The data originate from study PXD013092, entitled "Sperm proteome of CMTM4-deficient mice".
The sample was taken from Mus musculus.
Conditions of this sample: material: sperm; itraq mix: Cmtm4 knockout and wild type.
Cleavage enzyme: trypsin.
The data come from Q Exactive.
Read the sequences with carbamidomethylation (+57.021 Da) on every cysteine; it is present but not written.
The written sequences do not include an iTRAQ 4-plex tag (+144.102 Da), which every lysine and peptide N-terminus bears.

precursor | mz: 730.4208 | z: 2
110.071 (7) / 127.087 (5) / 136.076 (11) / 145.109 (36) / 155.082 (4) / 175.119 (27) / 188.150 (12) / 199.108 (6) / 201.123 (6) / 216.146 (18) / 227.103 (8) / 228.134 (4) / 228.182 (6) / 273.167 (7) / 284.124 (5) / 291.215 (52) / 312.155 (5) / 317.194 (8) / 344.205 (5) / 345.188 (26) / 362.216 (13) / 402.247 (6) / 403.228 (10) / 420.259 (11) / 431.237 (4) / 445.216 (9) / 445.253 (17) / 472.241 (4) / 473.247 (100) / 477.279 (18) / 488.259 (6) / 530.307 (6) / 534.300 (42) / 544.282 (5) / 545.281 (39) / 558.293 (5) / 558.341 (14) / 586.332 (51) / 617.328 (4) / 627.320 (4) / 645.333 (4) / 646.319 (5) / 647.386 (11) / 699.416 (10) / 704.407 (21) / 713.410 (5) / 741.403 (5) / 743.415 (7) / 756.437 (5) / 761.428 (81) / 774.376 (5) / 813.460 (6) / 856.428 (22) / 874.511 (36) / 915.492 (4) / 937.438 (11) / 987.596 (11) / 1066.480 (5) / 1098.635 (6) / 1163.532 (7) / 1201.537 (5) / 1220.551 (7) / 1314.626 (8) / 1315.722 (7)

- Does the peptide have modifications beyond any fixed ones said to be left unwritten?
  No.

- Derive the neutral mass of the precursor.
  With 1.00728 as the proton mass, (m/z − 1.00728) × 2 = 1458.827 Da.

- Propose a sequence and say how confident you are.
  AEQLIGGLGGEK
Est. probability: 0.99
Alternatives: none close

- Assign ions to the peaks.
  473.247 (b3) | 761.428 (y7) | 291.215 (y1) | 586.332 (b4) | 534.300 (y4) | 874.511 (y8) | 145.109 (tag ion) | 345.188 (b2) | 704.407 (y6) | 216.146 (b1) | 477.279 (y3) | 445.253 (a3) | 558.341 (a4) | 188.150 (a1) | 647.386 (y5) | 987.596 (y9) | 420.259 (y2) | 403.228 (y2-17) | 699.416 (b5) | 317.194 (a2) | 743.415 (y7-18) | 402.247 (y2-18) | 813.460 (b7) | 1098.635 (y10-17) | 756.437 (b6) | 228.134 (int(IGG))

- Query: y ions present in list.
  y1, y2, y3, y4, y5, y6, y7, y8 and y9.

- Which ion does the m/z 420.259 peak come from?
  The annotation at m/z 420.259 is y2, which stands for the last 2 residues (EK), charge 1+.

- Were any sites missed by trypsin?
  None.